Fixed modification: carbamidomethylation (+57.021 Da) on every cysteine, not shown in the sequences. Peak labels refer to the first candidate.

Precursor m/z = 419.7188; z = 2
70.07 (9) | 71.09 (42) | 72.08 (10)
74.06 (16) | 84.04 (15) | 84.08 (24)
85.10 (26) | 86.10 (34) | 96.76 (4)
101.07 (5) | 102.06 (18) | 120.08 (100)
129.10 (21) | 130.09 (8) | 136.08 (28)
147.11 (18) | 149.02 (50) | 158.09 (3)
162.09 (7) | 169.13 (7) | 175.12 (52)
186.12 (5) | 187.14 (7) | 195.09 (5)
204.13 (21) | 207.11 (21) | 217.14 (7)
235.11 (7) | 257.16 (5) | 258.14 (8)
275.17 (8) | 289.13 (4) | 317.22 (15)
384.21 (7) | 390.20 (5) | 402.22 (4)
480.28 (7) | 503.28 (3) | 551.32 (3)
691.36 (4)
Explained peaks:
  147.11 y_1
  275.17 y_2
  390.20 y_3
  503.28 y_4
  691.36 y_6
  235.11 b_2
  129.10 y_1-H2O
  130.09 y_1-NH3
  257.16 y_2-H2O
  258.14 y_2-NH3
  207.11 a_2
  74.06 imm. T
  84.04 imm. Q-NH3
  84.08 imm. K-NH3
  86.10 imm. L/I
  101.07 imm. Q
  120.08 imm. F
Match: FSTLDQK
Confidence: confident
PTMs: none
Formula: C37H59N9O13
Precursor error: -0.2 ppm
Share of listed intensity explained: 47%
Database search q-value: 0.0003
Observed mass: 837.423 Da
Order not shown by the fragments: none

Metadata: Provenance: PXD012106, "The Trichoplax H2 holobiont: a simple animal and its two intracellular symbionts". The sample was taken from Trichoplax sp. H2. Conditions of this sample: material: whole animals. The peptides come from proteins digested with trypsin. For these measurements the instrument was Q Exactive and fragmentation was done by HCD.